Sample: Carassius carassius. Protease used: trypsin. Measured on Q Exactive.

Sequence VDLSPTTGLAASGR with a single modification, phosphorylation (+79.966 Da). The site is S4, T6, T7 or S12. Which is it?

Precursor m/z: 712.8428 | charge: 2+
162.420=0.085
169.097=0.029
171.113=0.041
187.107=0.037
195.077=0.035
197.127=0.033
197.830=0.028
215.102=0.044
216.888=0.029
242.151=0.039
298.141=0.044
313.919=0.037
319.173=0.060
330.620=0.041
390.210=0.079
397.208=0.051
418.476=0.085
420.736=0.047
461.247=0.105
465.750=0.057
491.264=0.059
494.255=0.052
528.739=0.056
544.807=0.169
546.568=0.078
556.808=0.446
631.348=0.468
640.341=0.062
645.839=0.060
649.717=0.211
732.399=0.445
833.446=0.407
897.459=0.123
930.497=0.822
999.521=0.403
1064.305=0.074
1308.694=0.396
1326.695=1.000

It is S4, and not T6, that fits y10^2+ at 465.750, y9 at 833.446 and y10 at 930.497. The signal assigned to y8 at 732.399, y9 at 833.446 and y10 at 930.497 is compatible with S4 and not with T7. On the basis of y7 at 631.348, y8 at 732.399 and y10 at 930.497, the site that fits is S4, not S12. The site is S4, that is, VDLS[Phospho]PTTGLAASGR.

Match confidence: 0.99
What each peak is: 930.50 [y10], 631.35 [y7], 556.81 [y12-H3PO4^2+], 732.40 [y8], 833.45 [y9], 999.52 [y11-H3PO4], 461.25 [y5], 390.21 [y4], 319.17 [y3], 465.75 [y10^2+], 494.26 [b5-H3PO4], 397.21 [b4-H3PO4], 215.10 [b2], 171.11 [internal-GL], 242.15 [internal-GLA], 187.11 [a2]